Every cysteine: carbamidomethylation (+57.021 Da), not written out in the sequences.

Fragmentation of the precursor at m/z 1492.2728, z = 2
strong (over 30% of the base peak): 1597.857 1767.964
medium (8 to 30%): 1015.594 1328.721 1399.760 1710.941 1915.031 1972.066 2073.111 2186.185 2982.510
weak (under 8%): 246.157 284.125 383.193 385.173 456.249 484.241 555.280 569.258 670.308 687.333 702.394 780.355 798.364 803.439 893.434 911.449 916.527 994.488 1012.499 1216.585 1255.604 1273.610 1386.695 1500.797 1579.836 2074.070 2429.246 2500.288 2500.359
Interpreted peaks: 246.157 (y(2) +AR); 702.394 (y(7)); 803.439 (y(8) +T); 916.527 (y(9) +I); 1015.594 (y(10) +V); 1328.721 (y(13) +PTD); 1399.760 (y(14) +A); 1500.797 (y(15) +T); 1597.857 (y(16) +P); 1710.941 (y(17) +L); 1767.964 (y(18) +G); 1915.031 (y(19) +F); 1972.066 (y(20) +G); 2073.111 (y(21) +T); 2186.185 (y(22) +L); 2500.288 (y(25) +ADQ); 385.173 (b(4)); 484.241 (b(5) +V); 555.280 (b(6) +A); 670.308 (b(7) +D); 798.364 (b(8) +Q); 911.449 (b(9) +L); 1012.499 (b(10) +T); 1216.585 (b(12) +GF); 1273.610 (b(13) +G); 1386.695 (b(14) +L); 1579.836 (y(16)-H2O); 780.355 (b(8)-H2O); 893.434 (b(9)-H2O); 994.488 (b(10)-H2O); 1255.604 (b(13)-H2O); 456.249 (a(5)); 284.125 (int. PDA); 383.193 (int. PDAV); 569.258 (int. PDAVAD)
Ranking: {"TPDAVADQLTGFGLPTAPTDVITSAQAVAR": "near certain"}
Molecular formula: C130H211N35O45
Monoisotopic mass: 2982.5298 Da
Matched intensity: 93%
Cleavages seen: 19 of 29
Protein match: Hydrolase YutF (yutF, A0ABY3Z9J9)
Taxon: Streptomyces rimosus
Observed mass: 2982.531 Da
Order not fixed by the main ion series: T1-A4, P18-D20, S24-V28, A29-R30

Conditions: The sample is from Streptomyces rimosus subsp. rimosus. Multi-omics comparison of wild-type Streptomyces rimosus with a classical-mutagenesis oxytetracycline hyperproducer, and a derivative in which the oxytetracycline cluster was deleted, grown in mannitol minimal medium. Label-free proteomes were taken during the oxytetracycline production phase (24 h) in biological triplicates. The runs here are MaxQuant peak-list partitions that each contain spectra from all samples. The sample: material: cells. Proteins were subjected to digestion with trypsin. Instrument for these spectra: Q Exactive HF. Peaks come from MaxQuant's processed lists, in which most multiply charged fragments are given as 1+.